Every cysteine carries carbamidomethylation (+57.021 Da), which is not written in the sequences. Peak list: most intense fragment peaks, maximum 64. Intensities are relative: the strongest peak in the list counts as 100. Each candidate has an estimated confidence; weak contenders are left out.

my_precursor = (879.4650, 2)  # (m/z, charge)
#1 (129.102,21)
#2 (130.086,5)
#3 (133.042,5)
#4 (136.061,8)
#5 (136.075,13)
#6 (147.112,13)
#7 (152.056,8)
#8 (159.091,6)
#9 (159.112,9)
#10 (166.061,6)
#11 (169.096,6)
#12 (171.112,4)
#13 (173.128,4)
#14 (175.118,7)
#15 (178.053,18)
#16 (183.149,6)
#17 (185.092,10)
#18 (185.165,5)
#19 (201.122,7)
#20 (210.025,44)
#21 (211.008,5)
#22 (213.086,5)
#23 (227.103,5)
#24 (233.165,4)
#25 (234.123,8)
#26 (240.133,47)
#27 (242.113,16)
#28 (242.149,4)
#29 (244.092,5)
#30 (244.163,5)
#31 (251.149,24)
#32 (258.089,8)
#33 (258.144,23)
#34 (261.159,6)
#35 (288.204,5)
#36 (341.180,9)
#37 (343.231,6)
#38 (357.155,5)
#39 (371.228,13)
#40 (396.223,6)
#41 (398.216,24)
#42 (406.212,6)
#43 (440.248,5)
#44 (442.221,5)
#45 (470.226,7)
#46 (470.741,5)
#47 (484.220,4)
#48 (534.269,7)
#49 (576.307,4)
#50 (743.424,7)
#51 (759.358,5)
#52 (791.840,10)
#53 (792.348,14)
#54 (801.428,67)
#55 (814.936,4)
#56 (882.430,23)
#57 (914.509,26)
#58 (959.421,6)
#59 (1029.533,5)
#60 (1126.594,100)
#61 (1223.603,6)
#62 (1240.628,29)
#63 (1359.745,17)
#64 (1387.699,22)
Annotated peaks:
y1	147.112
y3	406.212
y4	534.269
y7	801.428
y8	914.509
y9	1029.533
y10	1126.594
y11	1240.628
y12	1387.699
b3	258.144
b4	371.228
y1-H2O	129.102
y1-NH3	130.086
y11-NH3	1223.603
b3-H2O	240.133
a4	343.231
GL internal	171.112
TV-CO internal	173.128
PD-CO internal	185.092
TV internal	201.122
PD internal	213.086
LF-CO internal	233.165
LQ internal	242.149
LF internal	261.159
PGLQ internal	396.223
immonium C(cam)	133.042
Best match: GTVLFNPDLPGLQCVK
Estimated confidence: near certain, 99%
Alternative assignments: nothing close
Calculated monoisotopic mass: 1756.9182 Da; Explained intensity: 55%; Bond coverage: 10 of 15; From protein: Nuclear receptor subfamily 0 group B member 1 (Nr0b1, Q61066)

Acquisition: This one is from Mus musculus. The instrument was Q Exactive Plus.